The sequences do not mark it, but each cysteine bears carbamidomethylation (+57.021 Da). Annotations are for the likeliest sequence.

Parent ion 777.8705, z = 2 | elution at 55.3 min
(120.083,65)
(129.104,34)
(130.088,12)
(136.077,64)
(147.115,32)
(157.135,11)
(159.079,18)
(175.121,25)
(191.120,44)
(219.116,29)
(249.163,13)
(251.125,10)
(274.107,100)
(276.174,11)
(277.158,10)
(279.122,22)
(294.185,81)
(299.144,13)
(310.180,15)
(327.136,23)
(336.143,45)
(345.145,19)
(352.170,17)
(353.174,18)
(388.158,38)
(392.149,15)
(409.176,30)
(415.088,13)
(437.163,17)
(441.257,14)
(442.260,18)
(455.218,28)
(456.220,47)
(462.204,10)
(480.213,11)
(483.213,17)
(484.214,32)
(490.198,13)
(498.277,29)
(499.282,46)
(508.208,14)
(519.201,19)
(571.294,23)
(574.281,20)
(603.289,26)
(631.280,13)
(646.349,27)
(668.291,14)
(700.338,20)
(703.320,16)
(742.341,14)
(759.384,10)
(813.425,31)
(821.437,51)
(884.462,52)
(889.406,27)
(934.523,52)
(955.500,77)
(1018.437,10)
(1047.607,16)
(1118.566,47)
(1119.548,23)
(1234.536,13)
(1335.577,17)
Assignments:
147.115	y1
310.180	y2
571.294	y4
700.338	y5
813.425	y6
884.462	y7
955.500	y8
1118.566	y9
159.079	b2
274.107	b3
129.104	y1-H2O
130.088	y1-NH3
120.083	immonium F
136.077	immonium Y
Call: TGDYYAALENFYK (99%)
Calculated mass: 1553.7038 Da | Precursor mass error: +14.5 ppm | Intensity explained: 34% | Backbone bonds with an ion: 10 of 12 | Organism: Carnobacterium maltaromaticum | Residues the ladder does not order: T1-G2, N10-F11

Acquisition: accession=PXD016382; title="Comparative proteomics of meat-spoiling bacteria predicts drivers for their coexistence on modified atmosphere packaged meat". Sample details: material: bacterial cells; medium: meat simulation medium; time: exponential growth phase. Protease: trypsin. MS/MS on Q Exactive HF-X, fragmentation by HCD.